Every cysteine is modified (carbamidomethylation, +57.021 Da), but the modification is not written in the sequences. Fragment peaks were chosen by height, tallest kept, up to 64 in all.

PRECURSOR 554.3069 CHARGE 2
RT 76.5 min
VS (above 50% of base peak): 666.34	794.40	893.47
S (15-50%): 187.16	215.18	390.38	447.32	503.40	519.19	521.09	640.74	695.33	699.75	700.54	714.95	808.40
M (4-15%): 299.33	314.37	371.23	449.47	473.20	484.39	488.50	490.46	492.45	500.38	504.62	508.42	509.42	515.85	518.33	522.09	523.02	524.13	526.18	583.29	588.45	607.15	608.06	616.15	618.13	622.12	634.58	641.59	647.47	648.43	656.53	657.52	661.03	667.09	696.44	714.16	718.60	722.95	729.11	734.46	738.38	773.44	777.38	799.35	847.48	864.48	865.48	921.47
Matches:
* TLVQYLNEK: 99%
PTMs: none
Calculated monoisotopic mass: 1106.5972 Da
Intensity explained: 39%
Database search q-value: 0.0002
From protein: RE62495p (SmydA-9, Q8SYH2)
Residues: 352-360
Order not shown by the fragments: T1-L2, N7-K9
Peak annotations: 187.16 a2, 215.18 b2, 314.37 b3, 390.38 y3, 447.32 y7^2, 503.40 y4, 588.45 b5-NH3, 666.34 y5, 700.54 b6-H2O, 777.38 y6-NH3, 794.40 y6, 893.47 y7

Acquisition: Derived from Drosophila melanogaster. The sample: material: whole larvae; genotype: act-Gal4, Gal80ts > UAS-Ihog-RFP; treatment: RFP-Trap pull-down of Ihog-RFP; time: 18 h transgene expression; extract: RFP-Trap immunoprecipitate. Digested with trypsin. Instrument = LTQ Orbitrap Velos; fragmentation = CID. Fragment tolerance: 0.5 m/z.